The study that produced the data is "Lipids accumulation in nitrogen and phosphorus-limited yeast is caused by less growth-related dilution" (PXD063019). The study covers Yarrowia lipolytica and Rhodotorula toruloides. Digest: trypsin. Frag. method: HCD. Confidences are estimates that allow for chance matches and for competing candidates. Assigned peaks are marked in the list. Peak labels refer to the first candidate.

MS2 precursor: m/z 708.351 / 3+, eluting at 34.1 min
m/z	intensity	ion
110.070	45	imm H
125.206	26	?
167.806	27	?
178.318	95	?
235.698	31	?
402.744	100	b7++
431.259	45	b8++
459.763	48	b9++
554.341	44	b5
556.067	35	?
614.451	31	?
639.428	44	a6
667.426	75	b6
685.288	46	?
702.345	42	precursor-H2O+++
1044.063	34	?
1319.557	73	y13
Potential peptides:
1) RVLGQLHGGPSSC[Nethylmaleimide]SATGTNR [very likely, 90%]
Calculated monoisotopic mass: 2122.0338 Da
Cleavages seen: 5 of 19
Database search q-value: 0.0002
Protein: Protease 1 (P15636)
Residues: 409-428
Taxon: Achromobacter lyticus
Neutral mass: 2122.031 Da